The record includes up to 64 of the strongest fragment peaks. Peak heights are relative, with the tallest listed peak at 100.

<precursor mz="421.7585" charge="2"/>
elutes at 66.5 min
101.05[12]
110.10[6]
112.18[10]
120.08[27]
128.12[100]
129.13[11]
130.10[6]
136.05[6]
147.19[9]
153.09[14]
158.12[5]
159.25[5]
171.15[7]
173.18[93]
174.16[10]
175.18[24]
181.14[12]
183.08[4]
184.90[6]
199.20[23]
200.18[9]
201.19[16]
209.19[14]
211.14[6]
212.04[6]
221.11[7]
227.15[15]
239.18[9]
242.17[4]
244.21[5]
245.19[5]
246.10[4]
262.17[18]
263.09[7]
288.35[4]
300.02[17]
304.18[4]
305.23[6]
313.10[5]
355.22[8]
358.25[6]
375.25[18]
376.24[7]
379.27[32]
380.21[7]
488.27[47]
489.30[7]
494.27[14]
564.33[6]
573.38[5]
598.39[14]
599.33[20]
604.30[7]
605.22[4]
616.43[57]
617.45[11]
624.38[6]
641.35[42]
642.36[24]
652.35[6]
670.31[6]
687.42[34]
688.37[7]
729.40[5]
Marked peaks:
ion	m/z
y1-NH3	158.12
y1	175.18
a2	199.20
b2-H2O	209.19
b2	227.15
y2	304.18
b3	355.22
y3-NH3	358.25
y3	375.25
y4	488.27
y4 13C	489.30
y5-H2O	598.39
y5-NH3	599.33
y5	616.43
y5 13C	617.45
y6	729.40
Suggested sequence: LIQIAER
Match probability: 0.95
Modified residues: none
Elemental formula: C37H67N11O11
Intensity explained: 29%
Bond coverage: 6 of 6
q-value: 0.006
Measured neutral mass: 841.502 Da
Order taken from the database: none

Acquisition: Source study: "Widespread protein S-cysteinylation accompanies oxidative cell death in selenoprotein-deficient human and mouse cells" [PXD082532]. Organisms in this study: Homo sapiens and Mus musculus. Recorded for this sample: extract: in-gel tryptic digest. Digest: trypsin. Tandem mass spectra were obtained on Orbitrap Fusion Lumos by means of HCD fragmentation. Fragment masses are of low resolution, good to about 0.5 m/z.